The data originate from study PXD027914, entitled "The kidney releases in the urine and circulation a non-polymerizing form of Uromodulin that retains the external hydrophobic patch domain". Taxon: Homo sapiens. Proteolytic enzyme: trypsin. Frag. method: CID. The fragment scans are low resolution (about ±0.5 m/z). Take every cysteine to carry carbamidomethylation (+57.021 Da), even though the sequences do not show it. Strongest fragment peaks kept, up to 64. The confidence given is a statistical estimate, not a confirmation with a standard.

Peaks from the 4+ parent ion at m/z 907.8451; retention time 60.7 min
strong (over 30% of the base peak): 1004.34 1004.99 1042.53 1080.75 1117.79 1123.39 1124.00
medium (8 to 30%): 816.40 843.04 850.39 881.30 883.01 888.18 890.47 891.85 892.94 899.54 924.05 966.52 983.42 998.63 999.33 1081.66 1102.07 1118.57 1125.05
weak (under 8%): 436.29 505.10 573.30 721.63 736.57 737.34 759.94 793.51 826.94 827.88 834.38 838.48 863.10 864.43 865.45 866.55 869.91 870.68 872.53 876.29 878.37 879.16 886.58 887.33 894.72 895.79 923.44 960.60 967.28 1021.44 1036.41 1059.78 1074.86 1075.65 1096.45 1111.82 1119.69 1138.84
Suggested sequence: TCQDINECETTN[Deamidated]ECREDEM[Oxidation]CWNYHGGFR
Confidence: tentative, 50%
Next best: TCQDINECETTNECREDEM[Oxidation]CWN[Deamidated]YHGGFR (speculative, 15%); TCQDIN[Deamidated]ECETTNECREDEM[Oxidation]CWNYHGGFR (speculative, 15%)
Measured neutral mass: 3627.351 Da
Fragment assignments, taking the likeliest candidate:
436.29 y4
505.10 b4
573.30 y5
850.39 y7
966.52 y22+++
1004.34 y23+++ or b8-NH3
1036.41 y8
1042.53 y24+++
1080.75 y25+++
1123.39 y26+++